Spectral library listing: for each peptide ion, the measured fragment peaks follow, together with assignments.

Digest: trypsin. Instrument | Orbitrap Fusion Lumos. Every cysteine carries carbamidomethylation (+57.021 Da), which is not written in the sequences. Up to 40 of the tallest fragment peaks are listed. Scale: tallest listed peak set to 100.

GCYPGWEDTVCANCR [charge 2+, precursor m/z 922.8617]
[
148.417 = 22%;
148.455 = 17%;
148.466 = 10%;
159.038 = 13%;
159.092 = 25% [imm. W];
175.116 = 12% [y1];
178.268 = 14%;
183.148 = 11%;
198.429 = 11%;
217.928 = 12%;
218.059 = 26% [b2];
270.180 = 23%;
369.244 = 13%;
457.492 = 16%;
470.200 = 19% [internal-PGWE];
680.256 = 45% [y5];
804.295 = 20%;
880.370 = 59% [y7];
954.382 = 28%;
995.395 = 61% [y8];
1074.556 = 22%;
1124.446 = 67% [y9];
1367.523 = 57% [y11];
1464.598 = 100% [y12]
]
P(correct): 99%

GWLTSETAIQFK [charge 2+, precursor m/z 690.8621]
[
129.103 = 21% [y1-H2O];
132.081 = 15%;
136.076 = 20%;
147.113 = 18% [y1];
175.119 = 11%;
187.087 = 17%;
191.085 = 12%;
215.140 = 13% [internal-LT];
216.114 = 42% [a2];
219.080 = 12%;
228.135 = 14%;
244.109 = 100% [b2];
268.166 = 12%;
292.166 = 13%;
294.182 = 16% [y2];
313.224 = 10%;
357.189 = 9% [b3];
404.230 = 17% [y3-H2O];
405.213 = 13% [y3-NH3];
410.106 = 15%;
422.240 = 24% [y3];
456.320 = 14%;
472.205 = 9%;
489.324 = 17%;
513.341 = 22%;
522.329 = 14%;
535.324 = 17% [y4];
707.408 = 17% [y6];
723.474 = 17%;
817.887 = 11%;
818.400 = 14%;
836.451 = 11% [y7];
844.491 = 20%;
923.482 = 46% [y8];
947.548 = 13%;
977.640 = 45%;
1024.529 = 61% [y9];
1040.610 = 82%;
1137.609 = 23% [y10];
1563.743 = 14%
]
P(correct): 99%

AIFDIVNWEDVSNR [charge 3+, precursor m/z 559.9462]
[
147.110 = 29%;
157.133 = 76% [a2];
159.091 = 62% [imm. W];
175.119 = 29% [y1];
185.128 = 56% [b2];
201.123 = 34%;
229.118 = 35%;
235.107 = 46%;
242.149 = 18%;
245.077 = 23%;
246.181 = 52%;
263.101 = 22%;
272.171 = 25%;
314.171 = 62%;
357.212 = 23%;
358.161 = 31%;
376.190 = 60% [y3];
475.259 = 46% [y4];
476.268 = 23%;
551.250 = 18% [y9-NH3²⁺];
589.353 = 27%;
590.288 = 100% [y5];
648.404 = 26%;
654.342 = 27%;
676.849 = 23%;
719.335 = 52% [y6];
732.370 = 18%;
803.427 = 17%;
811.408 = 39%;
857.369 = 78%;
887.390 = 17% [y7-H2O];
890.528 = 21%;
905.406 = 22% [y7];
981.446 = 19%;
982.438 = 21%;
1005.559 = 60%;
1019.452 = 33% [y8];
1118.528 = 19% [y9];
1203.706 = 31%;
1435.740 = 86%
]
P(correct): 99%

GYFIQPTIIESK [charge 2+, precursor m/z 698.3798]
[
129.102 = 22% [y1-H2O];
130.086 = 11% [y1-NH3];
136.076 = 33% [imm. Y];
147.112 = 16% [y1];
175.119 = 17%;
183.149 = 11%;
193.097 = 33% [a2];
199.180 = 11%;
201.123 = 16%;
215.139 = 11% [internal-TI];
221.092 = 34% [b2];
233.164 = 32% [internal-FI-CO];
234.144 = 16% [y2];
242.149 = 11% [internal-IQ];
243.134 = 8% [internal-IE];
261.159 = 16% [internal-FI];
294.181 = 16% [internal-PTI-H2O];
298.177 = 11%;
312.191 = 14% [internal-PTI];
323.139 = 15%;
345.177 = 12% [y3-H2O];
363.186 = 14% [y3];
368.160 = 43% [b3];
395.229 = 14%;
423.222 = 17%;
425.276 = 9% [internal-PTII];
449.255 = 8% [y8-H2O²⁺];
451.227 = 9%;
476.271 = 19% [y4];
536.309 = 10%;
554.320 = 10% [internal-PTIIE];
597.342 = 16%;
721.374 = 9%;
769.433 = 9%;
787.452 = 100% [y7];
897.499 = 17% [y8-H2O];
898.488 = 39% [y8-NH3];
915.512 = 10% [y8];
1028.584 = 12%;
1864.886 = 66%
]
P(correct): 99%

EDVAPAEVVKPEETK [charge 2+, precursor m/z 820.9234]
[
136.075 = 15%;
141.102 = 12% [internal-AP-CO];
147.113 = 19% [y1];
169.097 = 13% [internal-AP];
175.120 = 18%;
227.068 = 19% [b2-H2O];
235.109 = 23%;
245.078 = 69% [b2];
248.161 = 15% [y2];
298.141 = 63% [internal-PAE];
310.178 = 19%;
326.135 = 17% [b3-H2O];
344.147 = 27% [b3];
364.152 = 21%;
397.211 = 46% [internal-PAEV];
457.250 = 11%;
496.280 = 27% [internal-PAEVV];
557.241 = 9%;
585.292 = 17% [y5-H2O];
598.322 = 14%;
603.303 = 98% [y5];
641.792 = 9%;
713.390 = 12% [y6-H2O];
731.397 = 45% [y6];
757.394 = 11%;
796.336 = 11%;
803.401 = 20%;
811.871 = 12%;
830.463 = 34% [y7];
923.425 = 25%;
929.534 = 15% [y8];
1023.444 = 11%;
1026.397 = 10%;
1058.562 = 12%;
1129.616 = 14% [y10];
1153.488 = 13%;
1154.492 = 40%;
1226.675 = 100% [y11];
1282.594 = 15%;
1388.952 = 11%
]
P(correct): 99%